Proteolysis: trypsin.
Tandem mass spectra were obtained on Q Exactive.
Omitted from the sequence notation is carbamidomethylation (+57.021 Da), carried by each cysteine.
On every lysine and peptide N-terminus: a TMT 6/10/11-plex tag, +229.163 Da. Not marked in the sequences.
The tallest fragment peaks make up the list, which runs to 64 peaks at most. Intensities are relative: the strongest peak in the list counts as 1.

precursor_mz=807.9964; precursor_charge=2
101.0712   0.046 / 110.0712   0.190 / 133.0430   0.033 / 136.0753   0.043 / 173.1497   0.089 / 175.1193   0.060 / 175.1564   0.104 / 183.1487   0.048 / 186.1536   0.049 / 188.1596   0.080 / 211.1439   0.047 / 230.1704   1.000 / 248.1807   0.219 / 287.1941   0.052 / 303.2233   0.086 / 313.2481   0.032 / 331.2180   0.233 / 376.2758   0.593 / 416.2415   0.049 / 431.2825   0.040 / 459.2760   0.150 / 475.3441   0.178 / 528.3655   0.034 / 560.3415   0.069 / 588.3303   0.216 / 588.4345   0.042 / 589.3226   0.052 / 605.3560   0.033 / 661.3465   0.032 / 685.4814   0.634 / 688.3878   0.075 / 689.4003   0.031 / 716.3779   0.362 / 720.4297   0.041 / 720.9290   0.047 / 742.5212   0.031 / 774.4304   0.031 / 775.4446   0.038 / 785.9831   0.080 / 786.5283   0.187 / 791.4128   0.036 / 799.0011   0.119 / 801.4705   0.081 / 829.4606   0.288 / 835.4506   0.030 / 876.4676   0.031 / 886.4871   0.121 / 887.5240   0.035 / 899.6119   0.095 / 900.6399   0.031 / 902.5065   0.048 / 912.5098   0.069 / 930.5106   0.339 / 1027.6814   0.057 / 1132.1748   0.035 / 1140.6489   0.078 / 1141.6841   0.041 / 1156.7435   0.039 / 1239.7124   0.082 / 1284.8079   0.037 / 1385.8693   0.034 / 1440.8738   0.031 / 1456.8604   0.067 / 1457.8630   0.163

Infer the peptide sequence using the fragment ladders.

Precursor at m/z 807.9964 and 2+, hence neutral mass 1613.978 Da.

The y series is read from the C-terminus and starts from water plus a proton (19.018):
y1 376.2758: +357.2580 = K(+229.16)
y2 475.3441: +99.0683 = V
y3 588.4345: +113.0904 = L/I
y4 685.4814: +97.0469 = P
y5 786.5283: +101.0469 = T
y6 899.6119: +113.0836 = L/I
Going from the last y ion to the whole peptide (MH+): 715.37 = a gap, not read here

b ladder, starting at 1.007 for a proton, read from the N-terminus:
b1 331.2180: +330.2107 = T with the terminal +229.16
b2 459.2760: +128.0580 = Q
b4 716.3779: +257.1019 = a gap that could be A + W, or C(+57.02) + P, or E + Q
b5 829.4606: +113.0827 = L/I
b6 930.5106: +101.0500 = T
b8 1140.6489: +210.1383 = a gap that could be L/I + P
b9 1239.7124: +99.0635 = V
Going from the last b ion to the whole peptide (MH+ minus water): 357.26 = K(+229.16)

Sequence with mass gaps: TQ[gap 257.1019]LTPLVK. Each L may be isoleucine.

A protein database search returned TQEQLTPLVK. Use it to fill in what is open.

The gap of 257.1019 is EQ, calculated 257.101.
Total: 1613.976 Da calculated, 1613.978 Da from the precursor.

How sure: almost certain
Peak labels: y1 376.2758; y2 475.3441; y3 588.4345; y4 685.4814; y5 786.5283; y6 899.6119; b1 331.2180; b2 459.2760; b4 716.3779; b5 829.4606; b6 930.5106; b8 1140.6489; b9 1239.7124; a1 303.2233; a2 431.2825; a4 688.3878; a5 801.4705; int. PL-CO 183.1487; int. PL 211.1439; imm(Q) 101.0712; intact tag 230.1704